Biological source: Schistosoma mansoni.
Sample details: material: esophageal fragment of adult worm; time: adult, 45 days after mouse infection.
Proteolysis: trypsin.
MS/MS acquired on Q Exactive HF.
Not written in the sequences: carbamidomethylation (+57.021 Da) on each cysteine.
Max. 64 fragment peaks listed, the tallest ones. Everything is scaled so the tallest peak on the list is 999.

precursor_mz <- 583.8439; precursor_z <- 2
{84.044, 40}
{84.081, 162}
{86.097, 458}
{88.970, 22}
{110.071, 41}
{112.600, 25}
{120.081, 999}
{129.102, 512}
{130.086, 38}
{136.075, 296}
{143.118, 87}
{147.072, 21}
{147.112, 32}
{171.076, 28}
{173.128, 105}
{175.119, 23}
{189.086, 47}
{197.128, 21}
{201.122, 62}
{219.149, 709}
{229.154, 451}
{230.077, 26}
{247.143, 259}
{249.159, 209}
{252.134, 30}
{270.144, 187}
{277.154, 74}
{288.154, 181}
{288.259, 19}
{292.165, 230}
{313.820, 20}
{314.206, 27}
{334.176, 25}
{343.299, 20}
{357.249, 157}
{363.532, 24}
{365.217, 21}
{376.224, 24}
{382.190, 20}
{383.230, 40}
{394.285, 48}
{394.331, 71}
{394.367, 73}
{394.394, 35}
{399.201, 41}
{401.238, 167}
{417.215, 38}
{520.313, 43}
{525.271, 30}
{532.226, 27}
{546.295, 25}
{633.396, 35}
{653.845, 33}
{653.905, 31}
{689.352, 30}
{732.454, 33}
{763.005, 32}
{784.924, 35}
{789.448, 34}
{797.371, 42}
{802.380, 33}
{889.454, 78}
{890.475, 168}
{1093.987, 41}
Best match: FVSTVLYKPI
Conf.: 0.99
PTMs: none; Theoretical neutral mass: 1165.6747 Da; Intensity explained: 71%; Backbone bonds with an ion: 6 of 9; Order not shown by the fragments: F1-V2, T4-V5, P9-I10
Assignments: imm. K-NH3 (84.081); imm. L/I (86.097); imm. F (120.081); imm. Y (136.075); internal ST-H2O (171.076); internal TV-CO (173.128); internal ST (189.086); internal TV (201.122); a_2 (219.149); y_2 (229.154); b_2 (247.143); internal LY-CO (249.159); internal VST-H2O (270.144); internal LY (277.154); internal VST (288.154); internal YK (292.165); internal TVL (314.206); b_3 (334.176); y_3 (357.249); internal VLY (376.224); internal STVL (401.238); b_4-H2O (417.215); y_4 (520.313); y_5 (633.396)